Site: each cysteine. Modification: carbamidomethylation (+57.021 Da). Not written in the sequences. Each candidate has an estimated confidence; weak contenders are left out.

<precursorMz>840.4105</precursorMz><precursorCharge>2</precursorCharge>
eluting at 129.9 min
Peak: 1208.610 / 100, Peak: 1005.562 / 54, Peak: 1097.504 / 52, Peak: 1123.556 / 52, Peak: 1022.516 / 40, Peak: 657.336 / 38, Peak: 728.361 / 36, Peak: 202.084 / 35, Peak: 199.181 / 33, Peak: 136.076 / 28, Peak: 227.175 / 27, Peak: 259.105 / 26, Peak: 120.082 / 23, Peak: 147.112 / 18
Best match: SNGAGGLTFFAPQEQR (probable)
PTMs: none; Formula: C73H110N22O24; Calculated monoisotopic mass: 1678.8063 Da; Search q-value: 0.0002; Residues the ladder does not order: S1-N2, A4-L7, P12-R16
Identified fragments: 1123.556: y9, 1022.516: y8, 657.336: y5, 728.361: y6, 202.084: b2, 259.105: b3, 120.082: imm(F)

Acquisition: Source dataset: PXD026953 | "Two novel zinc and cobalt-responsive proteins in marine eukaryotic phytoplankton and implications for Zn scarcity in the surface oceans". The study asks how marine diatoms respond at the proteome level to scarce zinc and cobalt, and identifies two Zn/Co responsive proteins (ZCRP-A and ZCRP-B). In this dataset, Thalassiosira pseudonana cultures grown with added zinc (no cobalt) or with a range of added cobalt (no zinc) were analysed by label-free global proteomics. Sample details: organism: Thalassiosira pseudonana; strain: CCMP1335; material: whole cells; treatment: zinc added (no cobalt); time: log phase; medium: EDTA-buffered trace metal seawater medium. The proteins were cleaved with trypsin. These spectra were measured on Q Exactive.